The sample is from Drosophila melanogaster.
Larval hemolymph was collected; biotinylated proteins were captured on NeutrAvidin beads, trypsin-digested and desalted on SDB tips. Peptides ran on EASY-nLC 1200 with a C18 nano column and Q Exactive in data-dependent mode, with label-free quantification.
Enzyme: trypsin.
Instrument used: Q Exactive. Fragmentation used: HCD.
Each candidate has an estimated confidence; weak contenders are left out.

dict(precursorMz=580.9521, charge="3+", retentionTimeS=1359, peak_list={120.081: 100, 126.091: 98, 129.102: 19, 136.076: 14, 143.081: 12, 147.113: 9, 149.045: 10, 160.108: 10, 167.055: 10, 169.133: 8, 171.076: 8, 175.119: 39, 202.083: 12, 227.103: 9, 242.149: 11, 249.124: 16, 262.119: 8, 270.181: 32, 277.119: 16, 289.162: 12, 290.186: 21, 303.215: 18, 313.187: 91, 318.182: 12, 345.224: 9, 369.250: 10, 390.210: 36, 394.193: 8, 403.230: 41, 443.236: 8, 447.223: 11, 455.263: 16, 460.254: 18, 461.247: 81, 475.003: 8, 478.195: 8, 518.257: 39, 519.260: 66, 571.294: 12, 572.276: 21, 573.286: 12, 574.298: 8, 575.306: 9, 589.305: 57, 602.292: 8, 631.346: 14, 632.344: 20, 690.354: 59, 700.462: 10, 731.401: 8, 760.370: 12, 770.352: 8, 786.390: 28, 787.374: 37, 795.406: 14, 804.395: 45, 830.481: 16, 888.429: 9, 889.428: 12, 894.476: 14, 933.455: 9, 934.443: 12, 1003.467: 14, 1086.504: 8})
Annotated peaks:
175.12	y1
289.16	y2
390.21	y3
461.25	y4
690.35	y6
804.40	y7
143.08	b2
313.19	b3
460.25	b4
443.24	y4-H2O
786.39	y7-H2O
787.37	y7-NH3
933.46	y8-H2O
934.44	y8-NH3
572.28	b5-NH3
202.08	internal SN
242.15	internal AK[+42.0106]
249.12	internal FE-CO
262.12	internal NF
277.12	internal FE
290.19	internal K[+42.0106]F-CO
318.18	internal K[+42.0106]F
447.22	internal K[+42.0106]FE
478.20	internal FESN
518.26	internal AK[+42.0106]FE
120.08	immonium F
126.09	immonium K(ac)-NH3
Matches:
#1 AAK[+42.0106]FESNFNTQATNR, highly likely
Modifications: acetylation on K3 | Calculated monoisotopic mass: 1739.8227 Da | Precursor error: +6.7 ppm | Source protein: Lysozyme C (LYZ, P00698) | Protein's organism: Gallus gallus | Termini: one end was not made by the enzyme | Order not shown by the fragments: E5-F8, T10-Q11